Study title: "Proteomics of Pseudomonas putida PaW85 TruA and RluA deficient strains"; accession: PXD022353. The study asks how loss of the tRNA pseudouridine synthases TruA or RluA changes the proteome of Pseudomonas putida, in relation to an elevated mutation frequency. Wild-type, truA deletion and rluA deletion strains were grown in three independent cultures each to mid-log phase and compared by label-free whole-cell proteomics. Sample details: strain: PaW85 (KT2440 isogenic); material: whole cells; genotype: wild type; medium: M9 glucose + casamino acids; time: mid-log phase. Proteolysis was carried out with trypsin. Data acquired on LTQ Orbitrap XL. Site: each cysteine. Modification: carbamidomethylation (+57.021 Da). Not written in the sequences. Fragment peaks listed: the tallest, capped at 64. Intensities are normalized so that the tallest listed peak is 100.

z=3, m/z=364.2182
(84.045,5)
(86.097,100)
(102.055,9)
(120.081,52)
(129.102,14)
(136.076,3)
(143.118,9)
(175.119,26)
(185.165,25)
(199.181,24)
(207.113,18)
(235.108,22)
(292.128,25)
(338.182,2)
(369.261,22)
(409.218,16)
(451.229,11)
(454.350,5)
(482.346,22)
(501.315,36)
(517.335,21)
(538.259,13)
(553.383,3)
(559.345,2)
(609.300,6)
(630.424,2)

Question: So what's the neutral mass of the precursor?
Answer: Computed: 1089.633 Da. Method: (m/z − 1.00728) × 3.

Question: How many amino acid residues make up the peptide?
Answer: A total of 9 residues.

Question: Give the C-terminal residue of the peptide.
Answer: R = arginine.

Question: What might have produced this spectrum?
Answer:
1) RVLLAEAYR | 99%

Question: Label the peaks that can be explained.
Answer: 84.045 [imm(E-H2O)], 86.097 [imm(L/I)], 102.055 [imm(E)], 120.081 [b2-NH3++], 136.076 [imm(Y)], 175.119 [y1+], 207.113 [int. AY-CO], 235.108 [int. AY], 338.182 [y2+], 369.261 [b3+], 409.218 [y3+], 454.350 [a4+], 482.346 [b4+], 538.259 [y4+], 553.383 [b5+], 609.300 [y5+]